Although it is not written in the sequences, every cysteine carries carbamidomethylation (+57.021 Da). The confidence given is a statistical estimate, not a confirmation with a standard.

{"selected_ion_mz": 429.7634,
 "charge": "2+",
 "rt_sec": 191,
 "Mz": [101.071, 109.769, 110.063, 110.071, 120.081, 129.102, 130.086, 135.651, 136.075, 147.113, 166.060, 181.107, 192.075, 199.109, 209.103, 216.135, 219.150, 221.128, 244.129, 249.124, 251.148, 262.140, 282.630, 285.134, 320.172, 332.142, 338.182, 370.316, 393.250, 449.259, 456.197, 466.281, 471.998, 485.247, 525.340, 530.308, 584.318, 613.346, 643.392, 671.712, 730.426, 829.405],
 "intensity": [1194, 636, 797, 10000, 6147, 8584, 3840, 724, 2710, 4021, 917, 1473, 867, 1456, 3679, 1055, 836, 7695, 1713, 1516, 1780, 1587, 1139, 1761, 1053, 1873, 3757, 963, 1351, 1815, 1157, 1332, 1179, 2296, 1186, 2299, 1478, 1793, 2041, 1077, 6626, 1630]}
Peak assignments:
m/z 110.07: imm H
m/z 120.08: imm F
m/z 129.10: y1-H2O+
m/z 130.09: y1-NH3+
m/z 147.11: y1+
m/z 199.11: b2-NH3+
m/z 216.14: b2+
m/z 251.15: int LH
m/z 285.13: int HF
m/z 320.17: int SLH-H2O
m/z 338.18: int SLH
m/z 393.25: y3+
m/z 466.28: b4+
m/z 485.25: int SLHF
m/z 530.31: y4+
m/z 613.35: b5+
m/z 643.39: y5+
m/z 730.43: y6+
ID: KSLHFVK
How sure: high, 99%
Molecular formula: C41H67N11O9
Explained intensity: 61%
Residues the ladder does not order: none

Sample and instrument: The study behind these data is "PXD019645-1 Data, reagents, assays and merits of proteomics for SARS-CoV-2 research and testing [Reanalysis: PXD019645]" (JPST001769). Digestion was done with trypsin. Instrument = Orbitrap Fusion Lumos.